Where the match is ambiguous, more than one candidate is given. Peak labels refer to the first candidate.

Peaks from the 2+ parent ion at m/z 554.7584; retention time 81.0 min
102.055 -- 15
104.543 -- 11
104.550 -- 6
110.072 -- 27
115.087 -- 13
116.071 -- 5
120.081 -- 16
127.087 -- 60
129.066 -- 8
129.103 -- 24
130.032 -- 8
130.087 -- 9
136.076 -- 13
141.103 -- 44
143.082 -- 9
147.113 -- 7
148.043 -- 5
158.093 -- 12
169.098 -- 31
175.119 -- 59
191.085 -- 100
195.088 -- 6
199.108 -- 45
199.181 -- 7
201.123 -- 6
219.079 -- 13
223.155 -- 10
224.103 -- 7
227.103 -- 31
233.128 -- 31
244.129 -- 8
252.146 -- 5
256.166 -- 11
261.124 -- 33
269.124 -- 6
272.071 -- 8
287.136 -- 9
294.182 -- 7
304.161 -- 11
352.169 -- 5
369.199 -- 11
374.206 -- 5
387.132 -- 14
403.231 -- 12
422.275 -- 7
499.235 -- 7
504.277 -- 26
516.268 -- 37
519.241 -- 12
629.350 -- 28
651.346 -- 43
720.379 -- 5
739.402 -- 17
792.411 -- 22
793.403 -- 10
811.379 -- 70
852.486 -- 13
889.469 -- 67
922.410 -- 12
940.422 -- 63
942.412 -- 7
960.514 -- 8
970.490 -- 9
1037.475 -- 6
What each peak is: 175.12 -> y1; 304.16 -> y2; 403.23 -> y3; 504.28 -> y4; 651.35 -> y5; 811.38 -> y6; 940.42 -> y7; 1037.48 -> y8; 519.24 -> y8(2+); 169.10 -> b2; 158.09 -> y1-NH3; 287.14 -> y2-NH3; 244.13 -> y4-NH3(2+); 922.41 -> y7-H2O; 141.10 -> a2; 387.13 -> int PEC[+57.0215]; 102.06 -> E immonium; 120.08 -> F immonium
Candidate peptides:
1. APEC[+57.0215]FTVER: 0.99
Modifications: carbamidomethylation on C4 | Chemical formula: C47H73N13O16S | Monoisotopic mass: 1107.5019 Da | Precursor error: +0.3 ppm | Share of listed intensity explained: 37% | Cleavages seen: 8 of 8 | Neutral mass: 1107.502 Da | Order not shown by the fragments: none
Probably mixed in: AAILTTDKFK (2+, m/z 554.32): 143.08 -> b2; 147.11 -> y1; 256.17 -> b3; 294.18 -> y2; 422.28 -> y3; 739.40 -> y6; 852.49 -> y7

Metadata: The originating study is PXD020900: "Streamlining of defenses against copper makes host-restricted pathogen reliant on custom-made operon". Sample: Bordetella bronchiseptica. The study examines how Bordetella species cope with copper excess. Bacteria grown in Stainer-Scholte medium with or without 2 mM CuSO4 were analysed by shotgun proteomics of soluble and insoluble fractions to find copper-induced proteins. Experimental condition: material: cells; medium: Stainer-Scholte medium. Peptides were produced with trypsin as the protease. These spectra were measured on Q Exactive.